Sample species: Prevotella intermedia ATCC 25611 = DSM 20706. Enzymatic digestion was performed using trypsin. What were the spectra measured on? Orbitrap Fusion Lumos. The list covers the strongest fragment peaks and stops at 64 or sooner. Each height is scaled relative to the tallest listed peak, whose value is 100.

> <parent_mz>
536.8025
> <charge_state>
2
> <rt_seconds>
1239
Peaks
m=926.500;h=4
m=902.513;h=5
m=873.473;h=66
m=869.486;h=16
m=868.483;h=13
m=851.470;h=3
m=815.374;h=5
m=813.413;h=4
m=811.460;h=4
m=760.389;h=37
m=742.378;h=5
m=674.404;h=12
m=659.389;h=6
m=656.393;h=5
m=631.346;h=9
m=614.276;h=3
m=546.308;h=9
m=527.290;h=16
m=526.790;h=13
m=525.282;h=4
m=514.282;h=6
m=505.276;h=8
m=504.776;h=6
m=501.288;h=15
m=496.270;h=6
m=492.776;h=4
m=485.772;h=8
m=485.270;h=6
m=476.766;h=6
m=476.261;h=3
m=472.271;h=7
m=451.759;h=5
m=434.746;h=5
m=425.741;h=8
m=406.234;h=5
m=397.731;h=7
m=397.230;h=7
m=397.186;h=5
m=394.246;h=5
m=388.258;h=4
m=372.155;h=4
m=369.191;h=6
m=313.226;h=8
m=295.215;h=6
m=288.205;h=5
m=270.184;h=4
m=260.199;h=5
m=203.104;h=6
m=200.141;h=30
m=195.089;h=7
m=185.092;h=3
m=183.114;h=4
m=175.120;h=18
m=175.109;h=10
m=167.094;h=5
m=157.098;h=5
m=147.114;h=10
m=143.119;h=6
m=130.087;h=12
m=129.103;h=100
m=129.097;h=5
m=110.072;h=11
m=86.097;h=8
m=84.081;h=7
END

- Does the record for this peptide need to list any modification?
  None to report.

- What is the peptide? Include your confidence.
  #1 AKIENEQLK - 0.99

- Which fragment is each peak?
  y1 at 147.11, y2 at 260.20, y3 at 388.26, y5 at 631.35, y6 at 760.39, y7 at 873.47, y8^2+ at 501.29, b2 at 200.14, b3 at 313.23, b7 at 813.41, b8 at 926.50, y1-H2O at 129.10, y1-NH3 at 130.09, y6-H2O at 742.38, y8-NH3^2+ at 492.78, b2-NH3 at 183.11, b3-H2O at 295.22, int(NEQ) at 372.16, immonium K-NH3 at 84.08, immonium L/I at 86.10

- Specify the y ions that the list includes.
  y1, y2, y3, y5, y6, y7 and y8.

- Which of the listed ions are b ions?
  b2, b3, b7 and b8.

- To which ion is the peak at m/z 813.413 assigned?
  That's b7 at m/z 813.413, in other words the first 7 residues (AKIENEQ), charge 1+.

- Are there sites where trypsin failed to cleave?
  n = 1; after K2.